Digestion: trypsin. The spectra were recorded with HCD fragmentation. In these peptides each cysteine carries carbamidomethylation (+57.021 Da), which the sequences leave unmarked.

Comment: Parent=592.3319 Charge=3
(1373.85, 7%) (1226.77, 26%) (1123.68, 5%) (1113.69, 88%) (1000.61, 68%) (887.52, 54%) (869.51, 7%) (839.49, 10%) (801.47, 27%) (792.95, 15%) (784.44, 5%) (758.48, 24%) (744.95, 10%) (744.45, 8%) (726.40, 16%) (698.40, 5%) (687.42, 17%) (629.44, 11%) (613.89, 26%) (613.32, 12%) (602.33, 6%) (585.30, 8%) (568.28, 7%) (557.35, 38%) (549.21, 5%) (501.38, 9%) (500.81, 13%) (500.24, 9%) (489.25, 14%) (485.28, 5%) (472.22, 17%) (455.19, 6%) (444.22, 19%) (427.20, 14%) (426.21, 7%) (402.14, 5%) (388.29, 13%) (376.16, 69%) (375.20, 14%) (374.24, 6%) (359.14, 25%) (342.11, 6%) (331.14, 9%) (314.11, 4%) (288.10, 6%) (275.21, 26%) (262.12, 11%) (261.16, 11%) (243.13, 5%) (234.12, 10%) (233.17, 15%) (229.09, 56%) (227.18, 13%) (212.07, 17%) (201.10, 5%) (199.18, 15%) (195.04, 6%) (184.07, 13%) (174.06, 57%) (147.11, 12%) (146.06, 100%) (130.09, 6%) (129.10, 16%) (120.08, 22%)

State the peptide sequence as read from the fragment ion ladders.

The precursor appears at m/z 592.3319 with charge 3+; its neutral mass is 1773.974 Da.

y series read C-terminus first; origin at water plus a proton (19.018):
y1 147.11: +128.09 = K
y2 275.21: +128.10 = K
y3 388.29: +113.08 = L/I
y4 501.38: +113.09 = L/I
y5 629.44: +128.06 = Q
y6 758.48: +129.04 = E
y7 887.52: +129.04 = E
y8 1000.61: +113.09 = L/I
y9 1113.69: +113.08 = L/I
y10 1226.77: +113.08 = L/I
y11 1373.85: +147.08 = F
The gap from the last y ion to the whole peptide (MH+) is 401.13, which corresponds to a gap, not read here

Reading from the N-terminal end, the b series starts at a proton (1.007):
b1 174.06: +173.05 = M with the terminal +42.01
b2 288.10: +114.04 = N
b3 402.14: +114.04 = N
b4 549.21: +147.07 = F

Matched peptide: [Acetyl]-MNNFILLEEQLIKK. Calculated mass: 1773.970 Da. These steps cannot tell L from I.

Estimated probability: 0.99
Peak labels: 146.06 [a_1], 1113.69 [y_9], 376.16 [internal NNF], 1000.61 [y_8], 174.06 [b_1], 229.09 [internal NN], 887.52 [y_7], 557.35 [y_9 2+], 801.47 [y_13 2+], 613.89 [y_10 2+], 275.21 [y_2], 1226.77 [y_10], 758.48 [y_6], 120.08 [immonium F], 687.42 [y_11 2+], 129.10 [y_1-H2O], 199.18 [internal IL-CO], 792.95 [y_13-NH3 2+], 233.17 [internal FI-CO], 489.25 [internal NNFI], 375.20 [internal NFI], 227.18 [internal IL], 500.81 [y_8 2+], 388.29 [y_3], 147.11 [y_1], 629.44 [y_5], 261.16 [internal FI], 262.12 [internal NF], 744.95 [y_12 2+ isotope], 234.12 [internal NF-CO], 501.38 [y_4], 500.24 [internal LEEQ], 744.45 [y_12 2+], 869.51 [y_7-H2O], 1373.85 [y_11], 374.24 [internal FIL], 130.09 [y_1-NH3], 288.10 [b_2], 201.10 [internal NN-CO], 402.14 [b_3], 243.13 [internal LE], 549.21 [b_4]